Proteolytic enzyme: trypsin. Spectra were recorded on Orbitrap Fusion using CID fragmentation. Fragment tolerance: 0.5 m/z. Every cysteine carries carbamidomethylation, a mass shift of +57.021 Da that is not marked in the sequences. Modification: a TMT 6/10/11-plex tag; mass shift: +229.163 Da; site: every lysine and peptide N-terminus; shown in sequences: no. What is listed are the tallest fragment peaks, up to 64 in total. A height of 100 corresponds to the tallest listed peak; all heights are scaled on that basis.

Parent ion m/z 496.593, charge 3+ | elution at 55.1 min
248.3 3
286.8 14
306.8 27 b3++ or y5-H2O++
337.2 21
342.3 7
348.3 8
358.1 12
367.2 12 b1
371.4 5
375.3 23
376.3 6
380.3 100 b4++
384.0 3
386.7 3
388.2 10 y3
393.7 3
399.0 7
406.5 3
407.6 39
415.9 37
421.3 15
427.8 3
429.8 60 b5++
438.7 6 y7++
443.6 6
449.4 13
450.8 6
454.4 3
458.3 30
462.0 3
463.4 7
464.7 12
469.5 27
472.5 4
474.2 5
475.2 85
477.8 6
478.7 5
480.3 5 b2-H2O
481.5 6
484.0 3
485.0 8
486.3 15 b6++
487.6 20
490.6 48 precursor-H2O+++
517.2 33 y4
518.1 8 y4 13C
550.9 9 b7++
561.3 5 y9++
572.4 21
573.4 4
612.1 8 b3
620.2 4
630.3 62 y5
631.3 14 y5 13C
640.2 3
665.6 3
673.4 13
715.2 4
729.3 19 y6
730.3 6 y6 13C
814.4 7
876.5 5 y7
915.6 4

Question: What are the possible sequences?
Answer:
* HMNM[Oxidation]VLENVR (prob. 99%)

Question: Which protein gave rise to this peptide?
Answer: Small nuclear ribonucleoprotein Sm D2 (PAPYR_5668, A0ABQ8UGW1), residues 61 to 70.

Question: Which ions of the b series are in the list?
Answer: b1, b3, b4, b5, b6 and b7.

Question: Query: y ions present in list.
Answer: y3, y4, y5, y6, y7 and y9.

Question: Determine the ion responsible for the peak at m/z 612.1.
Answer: The ion at m/z 612.1 is b3, corresponding to the first 3 residues (HMN), charge 1+.